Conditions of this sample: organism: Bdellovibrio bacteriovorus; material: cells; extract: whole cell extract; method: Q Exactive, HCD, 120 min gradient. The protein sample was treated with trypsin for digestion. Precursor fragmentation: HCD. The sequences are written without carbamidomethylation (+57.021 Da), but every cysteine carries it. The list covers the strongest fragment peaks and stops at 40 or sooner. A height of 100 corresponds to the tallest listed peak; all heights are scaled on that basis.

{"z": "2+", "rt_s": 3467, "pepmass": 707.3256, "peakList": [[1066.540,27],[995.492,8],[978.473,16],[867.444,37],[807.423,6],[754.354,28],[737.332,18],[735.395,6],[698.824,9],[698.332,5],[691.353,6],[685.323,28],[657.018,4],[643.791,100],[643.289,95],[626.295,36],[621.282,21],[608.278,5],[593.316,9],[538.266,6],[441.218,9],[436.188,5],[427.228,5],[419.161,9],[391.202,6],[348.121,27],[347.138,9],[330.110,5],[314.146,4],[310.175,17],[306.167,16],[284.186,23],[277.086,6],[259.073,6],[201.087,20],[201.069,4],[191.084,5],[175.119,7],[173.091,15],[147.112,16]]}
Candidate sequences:
#1 AEM[Oxidation]AQLQGQMYK	50%
#2 AEM[Oxidation]AQIQGQMYK	50%
The I/L forms fit the peaks equally well.
Fragment matches (best match):
* 147.112 = y1
* 173.091 = a2
* 201.087 = b2
* 259.073 = int EM[Oxidation]-H2O
* 277.086 = int EM[Oxidation]
* 310.175 = y2
* 314.146 = int QGQ
* 330.110 = b3-H2O
* 347.138 = int M[Oxidation]AQ
* 348.121 = b3
* 419.161 = b4
* 427.228 = int QLQG
* 441.218 = y3
* 626.295 = y5
* 698.332 = precursor-H2O(2+)
* 698.824 = precursor-NH3(2+)
* 737.332 = y6-NH3
* 754.354 = y6
* 867.444 = y7
* 978.473 = y8-NH3
* 995.492 = y8
* 1066.540 = y9